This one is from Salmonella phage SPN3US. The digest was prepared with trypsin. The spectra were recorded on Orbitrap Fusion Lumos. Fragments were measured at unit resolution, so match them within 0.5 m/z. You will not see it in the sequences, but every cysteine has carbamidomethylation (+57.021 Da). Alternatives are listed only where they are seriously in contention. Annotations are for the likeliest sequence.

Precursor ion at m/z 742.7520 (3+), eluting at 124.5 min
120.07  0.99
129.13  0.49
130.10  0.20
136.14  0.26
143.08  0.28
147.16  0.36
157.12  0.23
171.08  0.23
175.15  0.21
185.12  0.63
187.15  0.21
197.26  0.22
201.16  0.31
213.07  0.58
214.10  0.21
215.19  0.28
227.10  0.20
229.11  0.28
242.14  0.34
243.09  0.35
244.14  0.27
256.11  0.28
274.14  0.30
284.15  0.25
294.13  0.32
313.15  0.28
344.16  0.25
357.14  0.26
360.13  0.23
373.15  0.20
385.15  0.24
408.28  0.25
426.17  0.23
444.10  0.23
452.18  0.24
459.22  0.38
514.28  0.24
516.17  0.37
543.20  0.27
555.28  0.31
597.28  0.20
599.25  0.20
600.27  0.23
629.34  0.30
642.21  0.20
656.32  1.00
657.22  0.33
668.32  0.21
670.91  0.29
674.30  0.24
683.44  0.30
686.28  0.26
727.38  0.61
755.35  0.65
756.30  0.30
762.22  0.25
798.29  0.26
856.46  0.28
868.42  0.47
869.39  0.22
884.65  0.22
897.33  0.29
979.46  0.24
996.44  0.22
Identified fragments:
| m/z | ion |
|---|---|
| 656.32 | y6 |
| 120.07 | imm F |
| 755.35 | b7-H2O |
| 727.38 | y7 or y13^2 |
| 129.13 | y1-H2O |
| 868.42 | b8-H2O |
| 459.22 | b4 |
| 147.16 | y1 |
| 242.14 | y2-H2O |
| 657.22 | y6 13C |
| 756.30 | b7-H2O 13C |
| 629.34 | b11^2 |
| 670.91 | y12^2 |
| 313.15 | y3-H2O |
| 856.46 | y8 |
| 543.20 | y5 |
| 686.28 | b12^2 |
| 344.16 | b3 |
| 884.65 | y16^2 |
| 996.44 | b9-H2O |
Candidate sequences:
- VD[Dehydrated]FDADKLKENLEALLVALK - 55%
- VDFD[Dehydrated]ADKLKENLEALLVALK - 30%
- anything else - 15%
The peaks do not settle the modification site.